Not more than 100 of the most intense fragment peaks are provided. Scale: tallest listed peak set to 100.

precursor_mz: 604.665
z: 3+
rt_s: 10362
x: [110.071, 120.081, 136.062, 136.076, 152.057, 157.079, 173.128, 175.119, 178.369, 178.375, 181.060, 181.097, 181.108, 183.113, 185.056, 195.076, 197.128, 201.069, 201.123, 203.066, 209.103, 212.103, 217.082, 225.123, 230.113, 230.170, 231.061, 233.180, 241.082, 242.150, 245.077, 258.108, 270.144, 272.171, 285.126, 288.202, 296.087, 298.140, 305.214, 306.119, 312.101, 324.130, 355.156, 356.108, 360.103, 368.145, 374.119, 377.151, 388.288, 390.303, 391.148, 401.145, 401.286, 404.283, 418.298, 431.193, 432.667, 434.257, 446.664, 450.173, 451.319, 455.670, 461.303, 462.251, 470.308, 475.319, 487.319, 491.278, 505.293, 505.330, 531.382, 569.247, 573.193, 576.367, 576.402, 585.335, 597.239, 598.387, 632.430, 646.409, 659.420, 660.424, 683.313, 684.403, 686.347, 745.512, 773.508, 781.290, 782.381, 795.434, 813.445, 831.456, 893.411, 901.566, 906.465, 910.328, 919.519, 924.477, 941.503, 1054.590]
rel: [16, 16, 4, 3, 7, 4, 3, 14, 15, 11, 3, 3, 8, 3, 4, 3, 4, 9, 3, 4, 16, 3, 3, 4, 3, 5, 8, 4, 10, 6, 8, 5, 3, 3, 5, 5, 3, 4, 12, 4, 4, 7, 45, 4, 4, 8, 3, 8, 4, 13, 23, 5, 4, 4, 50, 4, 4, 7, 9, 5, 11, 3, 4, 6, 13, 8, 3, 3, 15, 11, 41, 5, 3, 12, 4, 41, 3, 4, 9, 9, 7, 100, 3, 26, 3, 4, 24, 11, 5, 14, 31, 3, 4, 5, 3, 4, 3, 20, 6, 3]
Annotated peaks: 175.119: y1 | 288.202: y2 | 401.286: y3 | 683.313: y5 | 782.381: y6 | 418.298: b1 | 531.382: b2 | 660.424: b3 | 773.508: b4 | 901.566: b5 | 470.308: y4-H3PO4 | 585.335: y5-H3PO4 | 684.403: y6-H3PO4 | 813.445: y7-H3PO4 | 893.411: y7-H2O | 941.503: y8-H3PO4 | 1054.590: y9-H3PO4 | 390.303: a1 | 632.430: a3 | 745.512: a4 | 230.113: int(QE-CO) | 242.150: int(LQ) | 258.108: int(QE) | 305.214: intact tag
Best hit: (+304.21)-LLELQEVDS(+79.97)LLR
Probability: 99%
Other contenders: n/a
PTMs: a TMTpro tag on the N-terminus and phosphorylation on S9
Formula: C71[13C]7H136N17[15N]2O27P
Calculated mass: 1810.9766 Da
Matched intensity: 45%
Bonds covered: 10 of 11
Residues whose order the peaks leave open: D8-S9

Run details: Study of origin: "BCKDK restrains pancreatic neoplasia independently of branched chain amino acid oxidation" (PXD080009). Sampled organism(s): Mus musculus. The peptides come from proteins digested with trypsin. Spectra from Orbitrap Fusion Lumos, fragmentation method HCD.